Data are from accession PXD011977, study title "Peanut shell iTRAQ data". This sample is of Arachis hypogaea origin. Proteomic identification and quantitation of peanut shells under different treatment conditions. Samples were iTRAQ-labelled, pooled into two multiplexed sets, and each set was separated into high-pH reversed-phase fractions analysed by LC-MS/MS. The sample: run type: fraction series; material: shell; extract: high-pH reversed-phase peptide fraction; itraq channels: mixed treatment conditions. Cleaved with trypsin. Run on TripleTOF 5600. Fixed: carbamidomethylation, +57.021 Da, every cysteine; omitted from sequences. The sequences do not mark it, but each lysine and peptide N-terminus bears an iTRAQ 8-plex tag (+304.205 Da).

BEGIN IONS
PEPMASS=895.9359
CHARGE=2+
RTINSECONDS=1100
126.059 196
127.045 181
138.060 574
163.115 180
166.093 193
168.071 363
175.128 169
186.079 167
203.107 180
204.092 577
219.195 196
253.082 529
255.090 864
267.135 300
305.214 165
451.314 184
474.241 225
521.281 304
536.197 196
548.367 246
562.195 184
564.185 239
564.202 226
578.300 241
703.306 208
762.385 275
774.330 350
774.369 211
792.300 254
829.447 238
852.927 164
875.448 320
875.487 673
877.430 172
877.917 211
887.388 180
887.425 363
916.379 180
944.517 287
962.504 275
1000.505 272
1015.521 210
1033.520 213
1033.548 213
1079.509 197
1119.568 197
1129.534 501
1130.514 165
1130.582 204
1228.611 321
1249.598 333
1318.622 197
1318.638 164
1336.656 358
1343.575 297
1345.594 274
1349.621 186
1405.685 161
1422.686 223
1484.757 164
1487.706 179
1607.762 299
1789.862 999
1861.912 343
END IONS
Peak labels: y2 +TF 267.135, y9 916.379, b2 +SE 521.281, b3 +G 578.300, b5 +PS 762.385, b6 +I 875.487, b7 +S 962.504, b8 +A 1033.548, b10 +SE 1249.598, b11 +S 1336.656, b7-18 944.517, b8-18 1015.521, b11-18 1318.638, b12-18 1405.685, b14-18 1607.762, prec-17^2+ 887.425
Ranking:
#1 SEGPSISASESSTTF, probability 99%
Chemical formula: C68[13C]7H119N18[15N]O31 | Precursor error: +2.7 ppm | Explained intensity: 26% | Bonds covered: 9 of 14 | Measured neutral mass: 1789.857 Da